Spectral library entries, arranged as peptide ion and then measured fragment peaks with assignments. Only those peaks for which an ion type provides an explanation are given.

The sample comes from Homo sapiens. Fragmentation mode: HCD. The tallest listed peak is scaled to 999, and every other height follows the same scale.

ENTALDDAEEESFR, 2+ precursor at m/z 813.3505
102.056:466 a1
120.082:142 imm F
173.094:132 internal-TA
175.119:150 y1
201.123:128 internal-LD-CO
226.083:137 b2-H2O
227.065:324 b2-NH3
229.119:183 internal-LD
244.093:155 b2
327.130:464 b3-H2O
345.142:168 b3
398.168:446 b4-H2O
409.223:110 y3
416.173:124 b4
796.345:145 y6
867.378:410 y7
982.410:425 y8
1079.433:125 y9-H2O
1097.451:971 y9
1210.518:999 y10
1281.546:201 y11
1382.590:336 y12
Match confidence: 99%